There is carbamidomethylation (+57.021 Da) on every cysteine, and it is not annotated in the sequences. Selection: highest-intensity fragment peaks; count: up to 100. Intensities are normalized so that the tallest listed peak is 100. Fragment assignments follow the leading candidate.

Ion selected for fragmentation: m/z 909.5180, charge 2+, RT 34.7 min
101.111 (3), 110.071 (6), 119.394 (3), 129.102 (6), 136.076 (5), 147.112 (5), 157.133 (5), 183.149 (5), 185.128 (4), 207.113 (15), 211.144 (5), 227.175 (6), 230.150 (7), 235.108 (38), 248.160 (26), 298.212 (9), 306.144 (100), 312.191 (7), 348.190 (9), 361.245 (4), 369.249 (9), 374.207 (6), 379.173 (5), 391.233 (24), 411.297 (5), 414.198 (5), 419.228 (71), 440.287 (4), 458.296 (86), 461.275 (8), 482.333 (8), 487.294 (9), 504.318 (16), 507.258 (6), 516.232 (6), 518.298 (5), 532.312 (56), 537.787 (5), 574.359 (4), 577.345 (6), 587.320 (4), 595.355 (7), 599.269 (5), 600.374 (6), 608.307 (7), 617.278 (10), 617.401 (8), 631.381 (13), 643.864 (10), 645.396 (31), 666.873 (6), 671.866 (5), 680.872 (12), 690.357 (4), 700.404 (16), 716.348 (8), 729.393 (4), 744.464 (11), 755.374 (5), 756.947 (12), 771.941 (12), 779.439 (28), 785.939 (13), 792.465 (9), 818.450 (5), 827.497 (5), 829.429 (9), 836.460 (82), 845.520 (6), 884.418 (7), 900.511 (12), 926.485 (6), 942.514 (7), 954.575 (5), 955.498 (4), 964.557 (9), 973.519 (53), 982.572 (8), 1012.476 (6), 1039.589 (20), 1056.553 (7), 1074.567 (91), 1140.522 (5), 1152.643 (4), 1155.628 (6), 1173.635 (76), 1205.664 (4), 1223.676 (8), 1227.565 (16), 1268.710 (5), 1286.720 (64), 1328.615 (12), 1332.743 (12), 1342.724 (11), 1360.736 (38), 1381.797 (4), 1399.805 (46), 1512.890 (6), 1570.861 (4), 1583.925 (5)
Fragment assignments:
mz,ion
110.07,imm H
129.10,y1-H2O
136.08,imm Y
147.11,y1
157.13,int(AI-CO)
183.15,int(PI-CO)
185.13,int(AI)
207.11,a2
211.14,int(PI)
227.18,int(IL)
230.15,y2-H2O
235.11,b2
248.16,y2
298.21,int(AIL)
306.14,b3
312.19,int(PIT)
348.19,int(YAI)
361.25,y3
379.17,int(HGPS)
391.23,a4
411.30,int(AILL)
419.23,b4
440.29,y4-H2O
458.30,y4
461.28,int(YAIL)
504.32,a5
532.31,b5
537.79,y10^2+
577.35,y5-H2O
587.32,y11^2+
595.36,y5
617.40,a6
643.86,y12^2+
645.40,b6
671.87,b13-H2O^2+
680.87,b13^2+
700.40,y13^2+
729.39,b14^2+
744.46,b7
756.95,y14^2+
779.44,y7
785.94,b15^2+
792.47,y15^2+
818.45,y8-H2O
827.50,b8-H2O
836.46,y8
900.51,prec-H2O^2+
954.58,a9
964.56,b9-H2O
973.52,y9
982.57,b9
1039.59,b10
1056.55,y10-H2O
1074.57,y10
1155.63,y11-H2O
1173.64,y11
1205.66,b12-H2O
1223.68,b12
1268.71,y12-H2O
1286.72,y12
1332.74,a13
1342.72,b13-H2O
1360.74,b13
1381.80,y13-H2O
1399.81,y13
1512.89,y14
1570.86,b15
1583.93,y15
Best candidate: AYAILLVTHGPSHPITK (near certain)
Formula: C85H136N22O22 | Monoisotopic mass: 1817.0200 Da | Precursor error: +0.8 ppm | Cleavages seen: 14 of 16 | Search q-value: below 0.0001 | Protein match: Histone-lysine N-methyltransferase SMYD1 (SMYD1, Q8NB12) | Taxon: Homo sapiens | Neutral mass: 1817.021 Da

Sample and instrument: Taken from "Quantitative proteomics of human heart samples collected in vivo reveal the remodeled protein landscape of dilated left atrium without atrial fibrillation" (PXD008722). Species sampled: Homo sapiens. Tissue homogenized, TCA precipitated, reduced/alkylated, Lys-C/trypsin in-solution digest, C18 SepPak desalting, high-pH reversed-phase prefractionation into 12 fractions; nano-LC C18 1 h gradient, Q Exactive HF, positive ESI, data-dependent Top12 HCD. Recorded for this sample: material: right atrium biopsy; clinical group: mitral valve regurgitation; fraction: 6. The enzyme used for digestion was trypsin. The method of fragmentation was HCD.